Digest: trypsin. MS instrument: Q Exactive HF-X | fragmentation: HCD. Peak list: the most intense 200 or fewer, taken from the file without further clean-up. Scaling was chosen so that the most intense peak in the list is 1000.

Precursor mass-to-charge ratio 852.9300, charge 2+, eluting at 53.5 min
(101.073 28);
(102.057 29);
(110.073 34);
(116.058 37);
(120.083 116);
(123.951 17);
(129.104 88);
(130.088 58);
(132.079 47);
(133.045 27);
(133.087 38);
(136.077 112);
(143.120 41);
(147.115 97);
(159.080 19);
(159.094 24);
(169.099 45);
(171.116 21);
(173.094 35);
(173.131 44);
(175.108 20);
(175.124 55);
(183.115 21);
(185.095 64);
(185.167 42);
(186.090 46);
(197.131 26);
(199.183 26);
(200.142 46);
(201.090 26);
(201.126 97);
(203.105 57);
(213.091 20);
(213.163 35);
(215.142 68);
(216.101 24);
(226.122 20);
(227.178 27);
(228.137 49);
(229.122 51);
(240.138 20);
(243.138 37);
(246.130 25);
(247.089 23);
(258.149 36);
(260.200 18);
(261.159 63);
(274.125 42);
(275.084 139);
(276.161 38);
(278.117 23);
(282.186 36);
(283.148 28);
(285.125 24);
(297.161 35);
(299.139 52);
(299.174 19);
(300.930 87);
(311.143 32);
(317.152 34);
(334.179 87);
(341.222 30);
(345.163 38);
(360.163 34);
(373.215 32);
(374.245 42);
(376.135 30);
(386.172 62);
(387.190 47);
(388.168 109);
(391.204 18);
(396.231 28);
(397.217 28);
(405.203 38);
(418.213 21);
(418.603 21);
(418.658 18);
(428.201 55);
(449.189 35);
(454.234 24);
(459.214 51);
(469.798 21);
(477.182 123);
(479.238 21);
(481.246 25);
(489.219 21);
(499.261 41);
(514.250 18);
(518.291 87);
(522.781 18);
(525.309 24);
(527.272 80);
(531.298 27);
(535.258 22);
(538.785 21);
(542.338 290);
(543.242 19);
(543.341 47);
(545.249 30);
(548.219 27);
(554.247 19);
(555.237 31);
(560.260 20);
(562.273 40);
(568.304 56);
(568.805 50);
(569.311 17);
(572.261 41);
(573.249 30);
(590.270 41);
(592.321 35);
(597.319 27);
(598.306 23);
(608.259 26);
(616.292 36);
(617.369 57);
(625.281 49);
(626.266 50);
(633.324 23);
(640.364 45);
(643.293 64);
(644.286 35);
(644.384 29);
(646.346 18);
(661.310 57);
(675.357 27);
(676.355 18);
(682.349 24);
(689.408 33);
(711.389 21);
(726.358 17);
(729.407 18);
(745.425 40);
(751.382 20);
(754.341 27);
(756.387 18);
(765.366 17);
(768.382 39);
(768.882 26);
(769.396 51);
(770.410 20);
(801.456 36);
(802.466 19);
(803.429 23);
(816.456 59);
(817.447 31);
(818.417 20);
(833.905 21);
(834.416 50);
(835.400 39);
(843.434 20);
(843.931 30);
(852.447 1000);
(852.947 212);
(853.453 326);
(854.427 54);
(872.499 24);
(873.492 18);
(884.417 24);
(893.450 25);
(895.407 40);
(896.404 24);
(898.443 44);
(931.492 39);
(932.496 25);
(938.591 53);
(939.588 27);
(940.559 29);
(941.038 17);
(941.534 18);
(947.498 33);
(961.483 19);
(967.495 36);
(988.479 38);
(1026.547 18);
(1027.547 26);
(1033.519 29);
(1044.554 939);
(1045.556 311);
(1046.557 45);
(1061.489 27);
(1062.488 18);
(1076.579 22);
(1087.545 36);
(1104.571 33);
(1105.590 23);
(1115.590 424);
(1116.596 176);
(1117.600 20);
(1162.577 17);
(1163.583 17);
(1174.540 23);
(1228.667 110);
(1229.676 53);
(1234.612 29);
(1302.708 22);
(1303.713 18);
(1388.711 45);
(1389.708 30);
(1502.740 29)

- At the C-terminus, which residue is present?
  Lysine (K)

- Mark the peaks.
  Q immonium at 101.073 | E immonium at 102.057 | y1-H2O at 129.104 | y1-NH3 at 130.088 | C(cam) immonium at 133.045 | y1 at 147.115 | int(AP) at 169.099 | a2 at 175.108 | b2-H2O at 185.095 | int(VL-CO) at 185.167 | int(QV-CO) at 200.142 | b2 at 203.105 | int(VL) at 213.163 | int(LE-CO) at 215.142 | int(TN) at 216.101 | int(QV) at 228.137 | int(LE) at 243.138 | int(C(cam)L-CO) at 246.130 | int(NC(cam)-CO) at 247.089 | y2-H2O at 258.149 | int(C(cam)L) at 274.125 | int(NC(cam)) at 275.084 | y2 at 276.161 | int(LAP) at 282.186 | b3-H2O at 299.139 | int(AQV) at 299.174 | b3 at 317.152 | int(QVL) at 341.222 | int(C(cam)LA) at 345.163 | int(TNC(cam)) at 376.135 | y3-H2O at 387.190 | int(NC(cam)L) at 388.168 | y3 at 405.203 | int(PMAQ) at 428.201 | a4 at 449.189 | b4 at 477.182 | int(TNC(cam)L) at 489.219 | y4 at 518.291 | y9^2 at 522.781 | int(PMAQV) at 527.272 | a5 at 562.273 | b5-H2O at 572.261 | b5 at 590.270 | b6-H2O at 643.293 | b6-NH3 at 644.286 | b6 at 661.310 | y6 at 745.425 | y7 at 816.456 | prec-H2O^2 at 843.931 | y8 at 947.498 | y9-H2O at 1026.547 | y9 at 1044.554 | y9 isotope at 1045.556 | y9 2nd isotope at 1046.557 | y10 at 1115.590 | y10 isotope at 1116.596 | y10 2nd isotope at 1117.600 | y11 at 1228.667 | y11 isotope at 1229.676 | y12 at 1388.711 | y12 isotope at 1389.708 | y13 at 1502.740

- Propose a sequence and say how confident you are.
  TTNC(cam)LAPMAQVLEEK
Posterior probability: 0.99